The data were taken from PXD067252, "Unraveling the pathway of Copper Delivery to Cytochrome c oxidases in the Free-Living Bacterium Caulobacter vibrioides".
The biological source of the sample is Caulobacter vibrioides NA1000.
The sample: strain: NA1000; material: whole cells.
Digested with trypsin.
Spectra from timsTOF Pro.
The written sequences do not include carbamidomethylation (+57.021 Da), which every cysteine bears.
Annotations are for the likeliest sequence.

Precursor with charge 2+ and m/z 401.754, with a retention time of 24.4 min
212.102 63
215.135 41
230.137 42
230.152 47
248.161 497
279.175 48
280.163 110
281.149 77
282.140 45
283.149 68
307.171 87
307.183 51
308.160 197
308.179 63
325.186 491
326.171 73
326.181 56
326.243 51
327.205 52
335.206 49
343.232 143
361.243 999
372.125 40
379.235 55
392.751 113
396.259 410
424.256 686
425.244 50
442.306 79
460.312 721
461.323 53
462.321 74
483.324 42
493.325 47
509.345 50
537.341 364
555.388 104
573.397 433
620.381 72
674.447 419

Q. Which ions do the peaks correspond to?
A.
248.161 y2
361.243 y3
460.312 y4
573.397 y5
674.447 y6
230.152 y2-H2O
343.232 y3-H2O
442.306 y4-H2O
555.388 y5-H2O
212.102 b2-H2O
325.186 b3-H2O
326.171 b3-NH3
424.256 b4-H2O
425.244 b4-NH3
537.341 b5-H2O
392.751 precursor-H2O^2
326.243 internal LVL

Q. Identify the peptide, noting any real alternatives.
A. QTLVLTK, probability 99%

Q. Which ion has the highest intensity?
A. Peak at m/z 361.243, assigned y3: the last 3 residues (LTK), charge 1+.

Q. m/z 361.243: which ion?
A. It is y3 at m/z 361.243: the last 3 residues (LTK), charge 1+.

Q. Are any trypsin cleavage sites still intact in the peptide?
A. No missed cleavages.

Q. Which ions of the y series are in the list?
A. y2, y3, y4, y5 and y6.